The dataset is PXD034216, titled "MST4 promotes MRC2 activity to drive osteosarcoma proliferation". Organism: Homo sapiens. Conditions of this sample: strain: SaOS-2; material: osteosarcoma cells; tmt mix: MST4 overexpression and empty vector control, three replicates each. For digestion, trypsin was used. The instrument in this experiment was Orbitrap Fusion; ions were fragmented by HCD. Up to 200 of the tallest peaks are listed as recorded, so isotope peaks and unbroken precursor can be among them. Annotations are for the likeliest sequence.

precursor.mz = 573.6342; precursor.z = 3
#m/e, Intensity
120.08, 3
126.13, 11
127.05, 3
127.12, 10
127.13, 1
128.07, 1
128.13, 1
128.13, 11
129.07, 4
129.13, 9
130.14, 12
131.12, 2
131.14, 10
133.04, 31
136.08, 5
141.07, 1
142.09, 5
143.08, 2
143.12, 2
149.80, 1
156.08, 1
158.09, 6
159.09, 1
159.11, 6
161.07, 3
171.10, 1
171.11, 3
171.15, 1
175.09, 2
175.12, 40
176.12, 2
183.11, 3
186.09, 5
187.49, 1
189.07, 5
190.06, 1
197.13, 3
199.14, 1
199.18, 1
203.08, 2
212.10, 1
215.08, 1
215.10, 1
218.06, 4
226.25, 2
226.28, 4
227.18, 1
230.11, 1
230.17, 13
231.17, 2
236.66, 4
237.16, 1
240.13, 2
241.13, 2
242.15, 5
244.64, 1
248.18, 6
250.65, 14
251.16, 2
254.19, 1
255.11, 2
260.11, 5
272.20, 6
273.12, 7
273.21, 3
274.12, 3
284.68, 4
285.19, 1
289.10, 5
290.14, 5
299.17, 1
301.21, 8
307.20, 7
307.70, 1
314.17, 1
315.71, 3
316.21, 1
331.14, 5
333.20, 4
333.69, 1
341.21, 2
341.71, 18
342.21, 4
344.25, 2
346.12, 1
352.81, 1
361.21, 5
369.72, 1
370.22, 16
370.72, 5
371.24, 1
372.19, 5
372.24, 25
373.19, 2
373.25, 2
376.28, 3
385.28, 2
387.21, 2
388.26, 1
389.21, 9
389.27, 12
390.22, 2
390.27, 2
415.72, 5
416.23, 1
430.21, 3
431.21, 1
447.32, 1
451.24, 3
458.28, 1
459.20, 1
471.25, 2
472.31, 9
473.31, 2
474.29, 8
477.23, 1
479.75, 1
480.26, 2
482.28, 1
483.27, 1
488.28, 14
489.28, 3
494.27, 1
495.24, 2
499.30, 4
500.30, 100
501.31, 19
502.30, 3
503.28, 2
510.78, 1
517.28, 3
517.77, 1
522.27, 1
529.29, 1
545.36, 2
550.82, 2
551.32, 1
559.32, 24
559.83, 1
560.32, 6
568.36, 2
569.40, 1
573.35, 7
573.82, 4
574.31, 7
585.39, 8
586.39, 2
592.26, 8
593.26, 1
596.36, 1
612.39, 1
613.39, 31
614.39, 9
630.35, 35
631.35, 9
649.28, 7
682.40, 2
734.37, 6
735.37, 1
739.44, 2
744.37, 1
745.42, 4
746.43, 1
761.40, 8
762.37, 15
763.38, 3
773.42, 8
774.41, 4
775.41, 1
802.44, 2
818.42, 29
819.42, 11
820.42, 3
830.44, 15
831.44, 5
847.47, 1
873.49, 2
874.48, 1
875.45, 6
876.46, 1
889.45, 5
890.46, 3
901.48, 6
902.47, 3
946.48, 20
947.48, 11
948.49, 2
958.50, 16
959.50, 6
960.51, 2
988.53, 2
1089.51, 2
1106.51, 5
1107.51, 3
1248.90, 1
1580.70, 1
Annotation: 175.12 is y1 | 290.14 is y2 | 389.21 is y3 | 488.28 is y4 | 244.64 is y4^2+ | 559.32 is y5 | 630.35 is y6 | 761.40 is y7 | 818.42 is y8 | 889.45 is y9 | 946.48 is y10 | 1106.51 is y11 | 301.21 is b1 | 372.24 is b2 | 500.30 is b3 | 613.39 is b4 | 773.42 is b5 | 830.44 is b6 | 901.48 is b7 | 958.50 is b8 | 158.09 is y1-NH3 | 273.12 is y2-NH3 | 372.19 is y3-NH3 | 744.37 is y7-NH3 | 483.27 is b3-NH3 | 596.36 is b4-NH3 | 273.21 is a1 | 344.25 is a2 | 472.31 is a3 | 585.39 is a4 | 745.42 is a5 | 802.44 is a6 | 129.07 is int. GA | 143.08 is int. AA | 143.12 is int. AV-CO | 161.07 is int. GM-CO | 171.11 is int. AV | 171.15 is int. VV-CO | 175.09 is int. MA-CO | 186.09 is int. GAG | 189.07 is int. GM | 190.06 is int. C[Carbamidomethyl]G-CO | 199.14 is int. VV | 203.08 is int. MA | 218.06 is int. C[Carbamidomethyl]G | 242.15 is int. QL | 260.11 is int. AGM | 274.12 is int. LC[Carbamidomethyl] | 289.10 is int. C[Carbamidomethyl]GA | 314.17 is int. VVD | 331.14 is int. LC[Carbamidomethyl]G | 346.12 is int. C[Carbamidomethyl]GAG | 373.19 is int. MAAV | 459.20 is int. QLC[Carbamidomethyl]G | 133.04 is Imm-C(cam) | 230.17 is cleaved tag | 126.13 is reporter | 127.12 is reporter | 127.13 is reporter | 128.13 is reporter | 128.13 is reporter | 129.13 is reporter | 130.14 is reporter | 131.14 is reporter | 159.09 is y1-NH3 isotope | 176.12 is y1 isotope | 231.17 is cleaved tag isotope | 373.25 is b2 isotope | 390.22 is y3 isotope | 473.31 is a3 isotope | 489.28 is y4 isotope | 501.31 is b3 isotope | 560.32 is y5 isotope | 586.39 is a4 isotope | 614.39 is b4 isotope | 631.35 is y6 isotope | 746.43 is a5 isotope | 819.42 is y8 isotope | 820.42 is y8 2nd isotope | 831.44 is b6 isotope | 890.46 is y9 isotope | 902.47 is b7 isotope | 947.48 is y10 isotope | 948.49 is y10 2nd isotope | 959.50 is b8 isotope | 960.51 is b8 2nd isotope | 1107.51 is y11 isotope
Peptide: [TMT6plex]-AAQLC[Carbamidomethyl]GAGMAAVVDR 0.99
Formula: C68[13C]4H124N21[15N]O22S2; Calculated mass: 1717.8807 Da; Precursor mass error: +0.1 ppm; Share of listed intensity explained: 69%; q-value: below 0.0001; Protein match: Hexokinase-2 (HK2, P52789); Protein positions: 830-844; Observed mass: 1717.881 Da